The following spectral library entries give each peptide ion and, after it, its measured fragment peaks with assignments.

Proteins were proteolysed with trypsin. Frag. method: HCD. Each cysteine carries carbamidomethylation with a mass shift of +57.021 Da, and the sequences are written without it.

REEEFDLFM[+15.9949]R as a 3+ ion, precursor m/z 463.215
102.055	5	immonium E
110.072	7	?
120.081	100	immonium F
129.102	10	?
136.076	17	?
147.113	5	?
158.093	4	y1-NH3
175.119	22	y1
201.123	12	?
207.113	7	?
215.139	10	?
231.113	5	?
233.165	10	?
241.130	8	?
249.160	4	?
258.156	15	a2
263.103	8	int FD
286.151	7	b2
322.154	15	y2
360.029	6	?
387.198	7	a3
405.225	45	y3-CH4SO
409.220	8	?
415.193	20	b3
469.223	33	y3
516.241	23	a4
518.309	26	y4-CH4SO
522.303	6	?
544.236	65	b4
582.307	12	y4
615.324	4	?
633.336	21	y5-CH4SO
663.310	6	a5
685.366	10	?
691.304	12	b5
697.333	9	y5
734.347	6	?
788.320	4	b6-H2O
789.312	5	b6-NH3
806.332	45	b6
Confidence in the match: 99%

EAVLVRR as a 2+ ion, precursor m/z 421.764
102.055	8	a1
110.072	13	?
112.087	8	immonium R-NH3
129.102	8	?
136.076	14	?
143.118	8	?
155.082	17	?
158.093	6	y1-NH3
173.092	37	a2
173.129	10	?
175.119	100	y1
183.077	17	b2-H2O
185.165	8	?
201.087	44	b2
216.360	6	?
216.378	14	?
219.149	8	?
254.150	6	?
266.125	11	?
272.190	9	y4 2+
282.145	8	b3-H2O
300.155	13	b3
305.160	7	?
314.193	12	y2-NH3
321.724	21	y5 2+
323.146	12	?
357.243	36	y6 2+
387.272	9	?
394.221	11	?
412.759	52	p-H2O 2+
413.262	52	y3-NH3
430.289	12	y3
483.341	8	?
526.346	54	y4-NH3
543.372	23	y4
625.415	21	y5-NH3
642.445	8	y5
668.409	11	b6
686.420	16	?
696.450	7	y6-NH3
Confidence in the match: 99%

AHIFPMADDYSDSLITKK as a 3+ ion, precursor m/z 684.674
110.072	22	immonium H
120.081	31	immonium F
129.102	40	y1-H2O
130.086	12	y1-NH3
136.076	100	immonium Y
147.113	16	y1
173.128	10	?
175.119	15	?
181.108	14	a2
183.149	10	?
192.077	22	?
209.103	75	b2
215.139	11	int IT
230.150	18	int TK
251.102	11	int YS
275.208	10	y2
292.129	23	?
322.188	57	b3
376.255	23	y3
469.256	36	b4
489.339	14	y4
515.224	13	?
530.191	18	int PMADD
565.239	18	?
566.308	10	b5
594.298	11	?
689.455	17	y6
697.348	18	b6
731.386	10	?
768.386	10	b7
771.392	12	?
792.384	18	y14 2+
804.483	18	y7
820.385	10	?
890.440	12	?
891.516	36	y8
952.396	11	?
998.441	20	b9
1054.588	12	?
1355.664	10	y12
Confidence in the match: 99%